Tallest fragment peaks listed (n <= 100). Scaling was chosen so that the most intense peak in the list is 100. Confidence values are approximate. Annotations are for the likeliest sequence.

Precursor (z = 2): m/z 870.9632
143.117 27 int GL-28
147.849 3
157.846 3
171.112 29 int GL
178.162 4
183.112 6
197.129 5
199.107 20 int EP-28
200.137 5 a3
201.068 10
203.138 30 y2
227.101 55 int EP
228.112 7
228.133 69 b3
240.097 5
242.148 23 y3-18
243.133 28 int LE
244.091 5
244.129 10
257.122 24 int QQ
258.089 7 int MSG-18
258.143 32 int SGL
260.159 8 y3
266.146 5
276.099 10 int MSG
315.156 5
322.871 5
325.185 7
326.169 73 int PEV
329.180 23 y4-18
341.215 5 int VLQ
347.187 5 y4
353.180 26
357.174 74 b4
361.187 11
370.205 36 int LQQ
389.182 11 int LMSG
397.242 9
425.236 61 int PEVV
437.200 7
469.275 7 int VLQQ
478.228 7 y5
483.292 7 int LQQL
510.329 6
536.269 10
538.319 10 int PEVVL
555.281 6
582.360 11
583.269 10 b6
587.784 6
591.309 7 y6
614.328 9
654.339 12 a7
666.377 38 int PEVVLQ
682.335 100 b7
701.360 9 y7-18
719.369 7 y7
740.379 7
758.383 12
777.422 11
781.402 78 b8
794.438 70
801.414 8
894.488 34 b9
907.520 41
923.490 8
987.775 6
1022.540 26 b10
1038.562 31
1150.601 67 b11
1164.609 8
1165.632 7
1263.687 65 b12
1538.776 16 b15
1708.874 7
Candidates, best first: {"GGLEPEVVLQQLMSGLA": "99%"}
Modified residues: none
Elemental formula: C76H129N19O25S
Precursor mass error: -0.5 ppm
Share of listed intensity explained: 74%
Cleavages seen: 12 of 16
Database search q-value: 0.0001
From protein: Serine/threonine-protein kinase/endoribonuclease IRE2 (ERN2, Q76MJ5)
Organism: Homo sapiens
Neutral mass: 1739.912 Da
Stretches of unproven order: G1-L3, P5-E6, L16-A17

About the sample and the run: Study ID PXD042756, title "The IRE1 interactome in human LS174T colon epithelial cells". Biological source: Homo sapiens. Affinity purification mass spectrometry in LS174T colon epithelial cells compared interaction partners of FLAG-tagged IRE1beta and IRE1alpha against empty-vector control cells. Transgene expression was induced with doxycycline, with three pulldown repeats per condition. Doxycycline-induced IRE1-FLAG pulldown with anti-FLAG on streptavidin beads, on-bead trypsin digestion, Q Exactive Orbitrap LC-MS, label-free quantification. Sample conditions: strain: LS174T; material: colon epithelial cell line. The protease used was trypsin. MS used: Q Exactive. Peaks come from MaxQuant's processed lists, in which most multiply charged fragments are given as 1+.